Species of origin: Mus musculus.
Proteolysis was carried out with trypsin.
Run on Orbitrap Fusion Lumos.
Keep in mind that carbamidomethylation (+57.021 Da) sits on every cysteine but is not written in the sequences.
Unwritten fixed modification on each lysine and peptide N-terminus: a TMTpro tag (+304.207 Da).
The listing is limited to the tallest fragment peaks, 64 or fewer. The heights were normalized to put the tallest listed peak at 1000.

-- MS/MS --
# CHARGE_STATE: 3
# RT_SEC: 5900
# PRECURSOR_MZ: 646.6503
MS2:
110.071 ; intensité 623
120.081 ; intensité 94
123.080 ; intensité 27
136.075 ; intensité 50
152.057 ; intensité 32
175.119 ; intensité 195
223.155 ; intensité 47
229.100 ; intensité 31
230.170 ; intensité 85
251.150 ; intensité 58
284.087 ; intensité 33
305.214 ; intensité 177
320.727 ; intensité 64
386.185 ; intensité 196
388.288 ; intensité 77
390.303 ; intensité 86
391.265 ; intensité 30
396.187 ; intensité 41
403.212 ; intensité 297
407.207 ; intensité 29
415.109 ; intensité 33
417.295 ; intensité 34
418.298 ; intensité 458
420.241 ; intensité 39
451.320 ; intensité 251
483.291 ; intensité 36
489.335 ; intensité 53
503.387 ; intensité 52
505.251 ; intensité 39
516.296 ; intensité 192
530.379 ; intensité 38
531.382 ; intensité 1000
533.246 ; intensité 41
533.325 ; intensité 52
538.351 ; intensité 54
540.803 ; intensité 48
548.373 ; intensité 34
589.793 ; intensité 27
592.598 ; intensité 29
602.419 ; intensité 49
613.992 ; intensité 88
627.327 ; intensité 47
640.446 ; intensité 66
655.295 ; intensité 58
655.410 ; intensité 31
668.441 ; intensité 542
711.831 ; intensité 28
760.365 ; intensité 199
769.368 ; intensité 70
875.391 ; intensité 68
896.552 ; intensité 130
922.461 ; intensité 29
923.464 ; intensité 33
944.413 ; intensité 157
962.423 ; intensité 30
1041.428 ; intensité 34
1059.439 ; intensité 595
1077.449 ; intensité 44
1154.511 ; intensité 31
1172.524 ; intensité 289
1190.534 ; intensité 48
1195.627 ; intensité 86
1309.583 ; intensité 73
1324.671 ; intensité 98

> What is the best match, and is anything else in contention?
1. LLHLDS[+79.9663]DDEIPMR: 99%

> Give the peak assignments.
175.119 is y1, 403.212 is y3, 516.296 is y4, 760.365 is y6, 875.391 is y7, 418.298 is b1, 531.382 is b2, 668.441 is b3, 391.265 is b4++, 896.552 is b5, 589.793 is b7++, 711.831 is b9++, 386.185 is y3-NH3, 627.327 is y5-H2O, 944.413 is y8-H3PO4, 1059.439 is y9-H3PO4, 1172.524 is y10-H3PO4, 1309.583 is y11-H3PO4, 655.295 is y11-H3PO4++, 483.291 is b6-H3PO4++, 540.803 is b7-H3PO4++, 1195.627 is b8-H3PO4, 1324.671 is b9-H3PO4, 390.303 is a1, 503.387 is a2, 640.446 is a3, 613.992 is precursor-H3PO4+++, 223.155 is internal LH-CO, 229.100 is internal PM, 251.150 is internal LH, 110.071 is immonium H, 305.214 is intact tag

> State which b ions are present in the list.
b1, b2, b3, b4, b5, b7 and b9.

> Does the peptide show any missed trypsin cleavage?
None.

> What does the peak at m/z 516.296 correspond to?
At m/z 516.296 the ion is y4, which denotes the last 4 residues (IPMR), charge 1+.

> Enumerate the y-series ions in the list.
y1, y3, y4, y6 and y7.